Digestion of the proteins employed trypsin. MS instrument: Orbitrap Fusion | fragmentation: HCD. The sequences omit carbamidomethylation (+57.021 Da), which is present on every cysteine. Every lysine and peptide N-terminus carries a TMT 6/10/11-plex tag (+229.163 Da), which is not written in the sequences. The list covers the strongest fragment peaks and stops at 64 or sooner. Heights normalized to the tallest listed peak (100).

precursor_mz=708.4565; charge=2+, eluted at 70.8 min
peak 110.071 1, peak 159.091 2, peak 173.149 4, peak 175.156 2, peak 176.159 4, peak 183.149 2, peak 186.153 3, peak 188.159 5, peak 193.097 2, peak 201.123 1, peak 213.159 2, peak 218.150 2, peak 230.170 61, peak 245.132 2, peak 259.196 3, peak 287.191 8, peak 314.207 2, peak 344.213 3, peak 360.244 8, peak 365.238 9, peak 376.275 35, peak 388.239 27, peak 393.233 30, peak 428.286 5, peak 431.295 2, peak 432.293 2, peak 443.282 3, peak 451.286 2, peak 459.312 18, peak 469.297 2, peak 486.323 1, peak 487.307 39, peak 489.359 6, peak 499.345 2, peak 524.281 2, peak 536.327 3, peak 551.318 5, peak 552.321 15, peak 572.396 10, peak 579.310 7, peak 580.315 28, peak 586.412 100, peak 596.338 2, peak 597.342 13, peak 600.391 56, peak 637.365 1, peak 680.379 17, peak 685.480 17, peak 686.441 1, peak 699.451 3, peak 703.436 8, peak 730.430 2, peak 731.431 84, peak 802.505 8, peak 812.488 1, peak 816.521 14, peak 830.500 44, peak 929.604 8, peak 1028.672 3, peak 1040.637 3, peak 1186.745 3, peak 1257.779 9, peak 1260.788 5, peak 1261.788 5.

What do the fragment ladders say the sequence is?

For the precursor at m/z 708.4565 in charge state 2+, the neutral mass is 1414.898 Da.

Stepping through the y ions from the C-terminus, beginning from water plus a proton (19.018):
y1 376.275: +357.257 = K(+229.16)
y2 489.359: +113.084 = L/I
y3 586.412: +97.053 = P
y4 685.480: +99.068 = V
y5 816.521: +131.041 = M
y6 929.604: +113.083 = L/I
y7 1028.672: +99.068 = V
Subtracting the last y ion from MH+: 387.23 = a gap, perhaps A + S, or G + T, after taking off the terminal +229.16

b series read N-terminus first; origin at a proton (1.007):
b1 287.191: +286.184 = G with the terminal +229.16
b2 388.239: +101.048 = T
b3 487.307: +99.068 = V
b4 600.391: +113.084 = L/I
b5 731.431: +131.040 = M
b6 830.500: +99.069 = V
b8 1040.637: +210.137 = a gap, perhaps L/I + P
MH+ - H2O - last b ion: 357.26 = K(+229.16)

The matching sequence is GTVIMVPLK, which has a calculated mass of 1414.899 Da. Telling L from I takes more than these masses.

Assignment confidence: confident
Marked peaks: y1 at 376.275; y2 at 489.359; y3 at 586.412; y4 at 685.480; y5 at 816.521; y6 at 929.604; y7 at 1028.672; b1 at 287.191; b2 at 388.239; b3 at 487.307; b4 at 600.391; b5 at 731.431; b6 at 830.500; b8 at 1040.637; b3-H2O at 469.297; b6-H2O at 812.488; a1 at 259.196; a2 at 360.244; a3 at 459.312; a4 at 572.396; a5 at 703.436; a6 at 802.505; prec-H2O++ at 699.451; internal TV at 201.123; internal VI at 213.159; internal IM at 245.132; internal TVI at 314.207; tag ion at 230.170